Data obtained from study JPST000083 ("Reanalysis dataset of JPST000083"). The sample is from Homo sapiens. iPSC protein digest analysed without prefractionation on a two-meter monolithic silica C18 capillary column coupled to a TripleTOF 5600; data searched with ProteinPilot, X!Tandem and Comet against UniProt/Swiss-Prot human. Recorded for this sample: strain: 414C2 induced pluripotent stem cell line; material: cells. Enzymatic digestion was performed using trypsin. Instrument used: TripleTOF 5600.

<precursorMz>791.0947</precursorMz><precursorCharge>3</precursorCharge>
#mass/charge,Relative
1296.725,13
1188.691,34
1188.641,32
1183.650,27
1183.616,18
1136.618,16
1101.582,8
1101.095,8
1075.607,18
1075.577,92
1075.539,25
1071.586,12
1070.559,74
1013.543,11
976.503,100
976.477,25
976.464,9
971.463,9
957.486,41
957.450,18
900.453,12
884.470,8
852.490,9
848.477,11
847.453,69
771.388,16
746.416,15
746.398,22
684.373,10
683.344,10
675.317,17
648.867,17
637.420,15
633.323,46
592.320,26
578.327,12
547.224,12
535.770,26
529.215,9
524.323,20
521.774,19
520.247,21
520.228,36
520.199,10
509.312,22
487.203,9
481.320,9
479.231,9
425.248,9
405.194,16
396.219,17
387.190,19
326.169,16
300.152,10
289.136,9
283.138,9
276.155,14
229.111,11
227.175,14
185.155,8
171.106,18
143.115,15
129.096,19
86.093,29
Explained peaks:
  276.155 y2
  405.194 y3
  520.228 y4
  746.398 y6
  847.453 y7
  976.477 y8
  1075.539 y9
  1188.641 y10
  300.152 b3
  387.190 b4
  547.224 b5
  675.317 b6
  957.450 b10
  479.231 b10^2
  535.770 b11^2
  1183.616 b12
  592.320 b12^2
  529.215 b5-H2O
  487.203 int LDEE
  509.312 int PGAGLL
ID: VAESC(+57.02)KPGAGLLLVETLLDEEK (confidence 0.99)
Calculated mass: 2370.2352 Da
Protein: Probable bifunctional dTTP/UTP pyrophosphatase/methyltransferase protein (ASMTL, O95671)
Protein positions: 542-563
Protein's organism: Homo sapiens
Neutral mass: 2370.262 Da
Order taken from the database: V1-E3, P7-G10, E21-K22